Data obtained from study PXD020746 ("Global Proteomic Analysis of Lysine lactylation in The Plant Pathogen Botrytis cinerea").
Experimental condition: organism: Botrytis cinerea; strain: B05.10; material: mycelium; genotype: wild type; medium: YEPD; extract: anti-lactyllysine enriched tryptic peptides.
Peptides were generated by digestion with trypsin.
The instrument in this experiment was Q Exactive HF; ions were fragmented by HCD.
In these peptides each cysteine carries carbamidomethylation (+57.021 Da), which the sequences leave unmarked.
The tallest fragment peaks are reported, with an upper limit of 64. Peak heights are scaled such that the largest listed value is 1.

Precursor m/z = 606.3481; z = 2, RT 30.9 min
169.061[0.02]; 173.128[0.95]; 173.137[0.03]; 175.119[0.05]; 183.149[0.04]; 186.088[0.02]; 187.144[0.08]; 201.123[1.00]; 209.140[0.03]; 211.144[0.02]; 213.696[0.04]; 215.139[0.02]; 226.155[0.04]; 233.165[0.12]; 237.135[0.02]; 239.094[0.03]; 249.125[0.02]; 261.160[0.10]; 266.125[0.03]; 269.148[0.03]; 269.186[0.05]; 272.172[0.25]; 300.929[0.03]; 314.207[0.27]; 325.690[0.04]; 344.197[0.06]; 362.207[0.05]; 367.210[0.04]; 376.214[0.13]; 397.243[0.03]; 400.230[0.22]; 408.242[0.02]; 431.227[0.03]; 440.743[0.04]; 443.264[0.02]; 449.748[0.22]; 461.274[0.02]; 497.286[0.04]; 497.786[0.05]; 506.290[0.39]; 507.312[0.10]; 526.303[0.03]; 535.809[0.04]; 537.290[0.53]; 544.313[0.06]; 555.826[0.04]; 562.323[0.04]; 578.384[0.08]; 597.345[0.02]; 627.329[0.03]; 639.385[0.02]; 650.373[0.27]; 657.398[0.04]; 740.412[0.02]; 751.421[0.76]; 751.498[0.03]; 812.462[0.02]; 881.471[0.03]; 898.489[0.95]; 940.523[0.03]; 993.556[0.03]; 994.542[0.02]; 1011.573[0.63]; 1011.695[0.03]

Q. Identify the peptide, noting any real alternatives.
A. TVIFTIHQPR, very strong

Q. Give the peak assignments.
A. 175.119 is y1 +R, 272.172 is y2 +P, 400.230 is y3 +Q, 537.290 is y4 +H, 650.373 is y5 +I, 325.690 is y5 2+, 751.421 is y6 +T, 376.214 is y6 2+, 898.489 is y7 +F, 449.748 is y7 2+, 1011.573 is y8 +I, 506.290 is y8 2+, 555.826 is y9 2+ +V, 201.123 is b2 +TV, 314.207 is b3 +I, 461.274 is b4 +F, 562.323 is b5 +T, 812.462 is b7 +IH, 940.523 is b8 +Q, 367.210 is y6-H2O 2+, 881.471 is y7-NH3, 440.743 is y7-H2O 2+, 993.556 is y8-H2O, 994.542 is y8-NH3, 497.286 is y8-H2O 2+, 443.264 is b4-H2O, 544.313 is b5-H2O, 657.398 is b6-H2O, 173.128 is a2, 597.345 is p-H2O 2+, 187.144 is int TI-CO, 215.139 is int TI, 233.165 is int IF-CO, 249.125 is int FT, 261.160 is int IF, 266.125 is int HQ, 344.197 is int IFT-H2O, 362.207 is int IFT, 497.786 is y8-H2O 2+ isotope

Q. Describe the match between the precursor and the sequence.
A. The computed m/z is 606.3484; the error is therefore -0.5 ppm.

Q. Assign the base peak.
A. The m/z 201.123 peak is b2, meaning the first 2 residues (TV), charge 1+.